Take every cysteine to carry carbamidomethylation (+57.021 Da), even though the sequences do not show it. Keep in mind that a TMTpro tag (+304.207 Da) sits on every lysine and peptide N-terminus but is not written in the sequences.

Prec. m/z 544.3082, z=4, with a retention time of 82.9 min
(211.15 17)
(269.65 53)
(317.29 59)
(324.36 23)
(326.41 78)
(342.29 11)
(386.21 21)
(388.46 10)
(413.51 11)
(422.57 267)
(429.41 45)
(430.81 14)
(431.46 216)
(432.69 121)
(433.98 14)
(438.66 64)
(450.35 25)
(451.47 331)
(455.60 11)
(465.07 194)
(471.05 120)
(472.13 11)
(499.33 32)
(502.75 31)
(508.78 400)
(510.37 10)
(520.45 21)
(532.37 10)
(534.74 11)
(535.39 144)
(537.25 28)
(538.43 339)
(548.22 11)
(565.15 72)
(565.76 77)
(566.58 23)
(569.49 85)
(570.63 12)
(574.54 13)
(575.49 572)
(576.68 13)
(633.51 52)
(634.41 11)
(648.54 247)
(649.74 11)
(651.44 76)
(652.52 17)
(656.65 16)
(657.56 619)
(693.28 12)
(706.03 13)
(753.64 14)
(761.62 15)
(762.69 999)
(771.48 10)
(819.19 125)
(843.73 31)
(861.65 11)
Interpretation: EAEHPFNPSPLLSK - high
Elemental formula: C87[13C]14H158N20[15N]4O28 | Matched intensity: 55% | Cleavages seen: 5 of 13 | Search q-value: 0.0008 | Taxon: Mus musculus
Annotated peaks: [(269.65, "y2^2"), (326.41, "y3^2"), (386.21, "b4^2"), (431.46, "y5^2"), (451.47, "y1"), (520.45, "y2-18"), (538.43, "y2"), (633.51, "y3-18"), (648.54, "b9-18^2"), (651.44, "y3"), (652.52, "y3 13C"), (657.56, "b9^2"), (762.69, "b11^2"), (819.19, "b12^2"), (843.73, "y5-18")]

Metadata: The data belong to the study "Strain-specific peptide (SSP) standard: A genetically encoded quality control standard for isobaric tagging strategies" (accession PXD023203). Biological source: Mus musculus. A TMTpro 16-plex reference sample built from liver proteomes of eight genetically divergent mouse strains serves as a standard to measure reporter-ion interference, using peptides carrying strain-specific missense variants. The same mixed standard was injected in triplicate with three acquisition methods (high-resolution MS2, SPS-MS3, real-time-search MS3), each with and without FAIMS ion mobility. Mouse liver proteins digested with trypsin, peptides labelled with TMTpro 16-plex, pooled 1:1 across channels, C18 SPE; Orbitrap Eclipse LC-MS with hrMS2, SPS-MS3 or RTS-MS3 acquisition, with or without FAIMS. Conditions of this sample: material: liver; mixed channels: liver from 8 mouse strains (129S1/SvImJ, A/J, C57BL/6J, CAST/EiJ, NOD/ShiLtJ, NZO/HlLtJ, PWK/PhJ, WSB/EiJ). The proteins were cleaved with trypsin. The instrument was Orbitrap Eclipse, and the fragmentation method was CID. MS2 resolution: low (0.5 m/z tolerance).